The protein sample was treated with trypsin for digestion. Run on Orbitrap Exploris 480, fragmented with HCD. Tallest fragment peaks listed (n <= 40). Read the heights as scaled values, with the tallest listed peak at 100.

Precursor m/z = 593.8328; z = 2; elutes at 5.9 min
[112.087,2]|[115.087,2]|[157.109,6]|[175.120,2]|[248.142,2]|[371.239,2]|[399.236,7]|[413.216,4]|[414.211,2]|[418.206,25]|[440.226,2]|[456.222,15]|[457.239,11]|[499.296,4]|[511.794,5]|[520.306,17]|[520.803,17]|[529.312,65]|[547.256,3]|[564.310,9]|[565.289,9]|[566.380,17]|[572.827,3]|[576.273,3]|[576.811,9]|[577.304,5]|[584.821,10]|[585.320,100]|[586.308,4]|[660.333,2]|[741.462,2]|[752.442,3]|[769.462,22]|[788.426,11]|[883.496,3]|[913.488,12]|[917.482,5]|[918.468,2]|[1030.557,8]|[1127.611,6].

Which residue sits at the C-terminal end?
Residue: glutamate (E).

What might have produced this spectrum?
1. RLEKLENRE | 99%

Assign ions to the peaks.
418.206: y3
547.256: y4
660.333: y5
788.426: y6
917.482: y7
1030.557: y8
399.236: b3
769.462: b6
883.496: b7
520.306: b8(2+)
752.442: b6-17
511.794: b8-17(2+)
371.239: a3
741.462: a6
584.821: p-18(2+)
585.320: p-17(2+)
112.087: R-17 immonium
520.803: b8(2+) 13C

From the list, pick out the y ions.
y3, y4, y5, y6, y7 and y8.

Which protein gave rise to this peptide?
Polyhydroxyalkanoate synthesis regulator (DEACI_0844, A0A8S0WEJ7), residues 99 to 107.

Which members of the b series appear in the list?
b3, b6, b7 and b8.